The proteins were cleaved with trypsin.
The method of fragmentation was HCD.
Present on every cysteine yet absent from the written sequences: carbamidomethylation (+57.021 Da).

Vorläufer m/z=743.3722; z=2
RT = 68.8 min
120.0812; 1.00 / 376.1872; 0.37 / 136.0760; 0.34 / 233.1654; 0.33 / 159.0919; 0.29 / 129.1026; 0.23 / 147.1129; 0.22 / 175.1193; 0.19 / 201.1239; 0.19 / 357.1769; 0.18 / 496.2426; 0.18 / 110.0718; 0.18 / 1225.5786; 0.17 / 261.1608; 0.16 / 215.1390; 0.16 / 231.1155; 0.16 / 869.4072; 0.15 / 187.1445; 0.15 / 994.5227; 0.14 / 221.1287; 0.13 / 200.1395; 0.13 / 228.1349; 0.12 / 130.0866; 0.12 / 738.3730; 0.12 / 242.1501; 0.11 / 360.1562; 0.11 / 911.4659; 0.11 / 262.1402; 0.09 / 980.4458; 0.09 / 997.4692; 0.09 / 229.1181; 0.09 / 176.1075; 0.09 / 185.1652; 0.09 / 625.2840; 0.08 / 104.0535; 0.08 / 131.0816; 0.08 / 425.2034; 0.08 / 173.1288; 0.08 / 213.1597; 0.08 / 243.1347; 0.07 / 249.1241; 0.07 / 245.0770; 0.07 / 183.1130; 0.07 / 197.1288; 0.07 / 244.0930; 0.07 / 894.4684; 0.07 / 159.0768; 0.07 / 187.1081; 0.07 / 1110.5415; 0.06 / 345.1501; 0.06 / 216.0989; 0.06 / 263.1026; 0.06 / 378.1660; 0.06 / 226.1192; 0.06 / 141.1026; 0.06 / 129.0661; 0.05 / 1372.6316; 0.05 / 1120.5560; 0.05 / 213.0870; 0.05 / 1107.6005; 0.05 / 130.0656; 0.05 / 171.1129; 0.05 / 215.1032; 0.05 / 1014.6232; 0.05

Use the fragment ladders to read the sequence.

With m/z 743.3722 and charge 2+, the precursor has a neutral mass of 1484.730 Da.

y ladder as read from the C-terminus, with water plus a proton (19.018) as the base:
y1 147.1129: +128.0951 = K
y2 262.1402: +115.0273 = D
y3 425.2034: +163.0632 = Y
y4 496.2426: +71.0392 = A
y5 625.2840: +129.0414 = E
y6 738.3730: +113.0890 = L/I
y7 869.4072: +131.0342 = M
y8 997.4692: +128.0620 = Q
y9 1110.5415: +113.0723 = L/I
y10 1225.5786: +115.0371 = D
The whole peptide (MH+) lies 260.16 above the last y ion, matching possibly F + L/I

b ladder as read from the N-terminus, with a proton (1.007) as the base:
b2 261.1608: +260.1535 = possibly F + L/I
b3 376.1872: +115.0264 = D

Sequence with mass gaps: <260.1535>DLQMLEAYDK. Mass does not tell L from I, so L stands for either.

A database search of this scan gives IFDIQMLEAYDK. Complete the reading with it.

IF weighs 260.152, for the gap of 260.1535.
Total: 1484.722 Da calculated, 1484.730 Da from the precursor.

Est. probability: 99%
Peak identities: {"imm M": 104.0535, "imm F": 120.0812, "y1-H2O": 129.1026, "y1-NH3": 130.0866, "imm Y": 136.0760, "y1": 147.1129, "internal DI-CO": 201.1239, "internal LE-CO": 215.1390, "internal DI": 229.1181, "a2": 233.1654, "internal IQ": 242.1501, "internal LE": 243.1347, "b2": 261.1608, "y2": 262.1402, "internal FD": 263.1026, "internal DIQ": 357.1769, "b3": 376.1872, "y3": 425.2034, "y4": 496.2426, "y5": 625.2840, "y6": 738.3730, "y7": 869.4072, "y8-NH3": 980.4458, "y8": 997.4692, "y9": 1110.5415, "y10": 1225.5786}